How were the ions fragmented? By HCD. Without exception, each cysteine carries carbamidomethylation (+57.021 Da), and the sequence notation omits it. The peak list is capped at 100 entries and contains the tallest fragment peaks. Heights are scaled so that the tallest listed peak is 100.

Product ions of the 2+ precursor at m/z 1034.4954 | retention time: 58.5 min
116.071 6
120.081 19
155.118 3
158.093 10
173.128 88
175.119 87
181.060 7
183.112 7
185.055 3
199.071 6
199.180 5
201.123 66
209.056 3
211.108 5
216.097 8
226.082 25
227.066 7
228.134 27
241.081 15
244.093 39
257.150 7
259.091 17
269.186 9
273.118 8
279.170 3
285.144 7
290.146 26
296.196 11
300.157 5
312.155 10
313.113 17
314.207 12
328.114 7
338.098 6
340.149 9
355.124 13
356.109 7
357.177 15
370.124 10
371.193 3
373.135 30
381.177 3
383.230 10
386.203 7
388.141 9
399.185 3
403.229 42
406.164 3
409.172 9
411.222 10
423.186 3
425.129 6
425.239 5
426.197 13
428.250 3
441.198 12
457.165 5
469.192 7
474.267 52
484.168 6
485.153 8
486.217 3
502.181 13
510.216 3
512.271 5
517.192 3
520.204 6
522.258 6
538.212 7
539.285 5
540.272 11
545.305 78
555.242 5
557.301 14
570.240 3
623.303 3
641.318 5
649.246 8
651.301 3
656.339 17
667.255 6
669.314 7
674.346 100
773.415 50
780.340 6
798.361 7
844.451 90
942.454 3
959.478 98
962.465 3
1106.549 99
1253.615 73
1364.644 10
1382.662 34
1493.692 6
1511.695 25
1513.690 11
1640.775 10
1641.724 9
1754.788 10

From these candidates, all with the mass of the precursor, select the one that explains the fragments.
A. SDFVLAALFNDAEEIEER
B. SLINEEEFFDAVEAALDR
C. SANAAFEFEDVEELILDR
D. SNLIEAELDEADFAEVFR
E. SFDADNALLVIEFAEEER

Answer: B
b and y ion matches: 2 for A, 17 for B, 4 for C, 5 for D and 2 for E.

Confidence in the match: almost certain, 99%
Peak annotations: 120.081: imm. F, 158.093: y1-NH3+, 173.128: a2+, 175.119: y1+, 183.112: b2-H2O+, 201.123: b2+, 216.097: int. NE-CO, 226.082: int. NE-H2O, 228.134: int. IN, 241.081: int. EE-H2O, 244.093: int. NE, 259.091: int. EE, 273.118: y2-NH3+, 290.146: y2+, 296.196: b3-H2O+, 300.157: int. AVE, 314.207: b3+, 355.124: int. NEE-H2O, 357.177: int. INE, 371.193: int. AVEA, 373.135: int. NEE, 386.203: y3-NH3+, 403.229: y3+, 406.164: int. EEF, 411.222: b4-NH3+, 428.250: b4+, 474.267: y4+, 486.217: int. INEE, 502.181: int. NEEE, 539.285: b5-H2O+, 540.272: b5-NH3+, 545.305: y5+, 656.339: y6-H2O+, 669.314: b6-NH3+, 674.346: y6+, 773.415: y7+, 844.451: y8+, 942.454: y9-NH3+, 959.478: y9+, 1106.549: y10+, 1253.615: y11+, 1364.644: y12-H2O+, 1382.662: y12+, 1493.692: y13-H2O+, 1511.695: y13+, 1754.788: y15+